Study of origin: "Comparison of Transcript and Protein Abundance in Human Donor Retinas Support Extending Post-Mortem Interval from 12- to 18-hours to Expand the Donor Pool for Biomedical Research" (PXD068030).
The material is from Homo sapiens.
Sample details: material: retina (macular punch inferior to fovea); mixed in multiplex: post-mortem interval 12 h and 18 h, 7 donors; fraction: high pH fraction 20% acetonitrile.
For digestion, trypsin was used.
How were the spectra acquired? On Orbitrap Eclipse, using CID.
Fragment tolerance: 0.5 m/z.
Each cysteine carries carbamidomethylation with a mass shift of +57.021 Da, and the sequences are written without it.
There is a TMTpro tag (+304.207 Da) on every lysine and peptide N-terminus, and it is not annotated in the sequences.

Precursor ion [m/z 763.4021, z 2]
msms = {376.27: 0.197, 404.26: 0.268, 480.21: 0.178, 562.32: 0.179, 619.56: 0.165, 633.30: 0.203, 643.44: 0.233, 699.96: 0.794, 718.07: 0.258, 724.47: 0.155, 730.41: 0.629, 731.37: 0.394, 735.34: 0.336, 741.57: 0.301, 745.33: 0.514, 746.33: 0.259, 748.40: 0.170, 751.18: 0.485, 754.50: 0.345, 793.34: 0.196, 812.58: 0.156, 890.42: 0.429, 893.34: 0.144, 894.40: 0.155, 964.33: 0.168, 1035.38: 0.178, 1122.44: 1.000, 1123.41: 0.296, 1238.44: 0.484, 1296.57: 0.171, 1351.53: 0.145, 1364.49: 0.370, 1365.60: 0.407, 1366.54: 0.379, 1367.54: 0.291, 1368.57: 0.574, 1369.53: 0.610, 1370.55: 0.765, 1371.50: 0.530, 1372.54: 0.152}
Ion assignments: 893.34 y_7, 964.33 y_8 +A, 1035.38 y_9 +A, 1122.44 y_10 +S, 404.26 b_1 +V, 562.32 b_3 +SA, 633.30 b_4 +A, 793.34 b_5 +C, 894.40 b_6 +T, 1238.44 b_9 +SQE, 1351.53 b_10 +L, 376.27 a_1, 754.50 parent-18^2, 1123.41 y_10 isotope
Putative peptide: VSAACTSQELR - high, 99%
Mass error: +0.4 ppm
Bond coverage: 8 of 10
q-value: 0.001
Species: Homo sapiens
Measured neutral mass: 1524.790 Da
Cleavage: one end was not made by the enzyme
Residues whose order the peaks leave open: S7-E9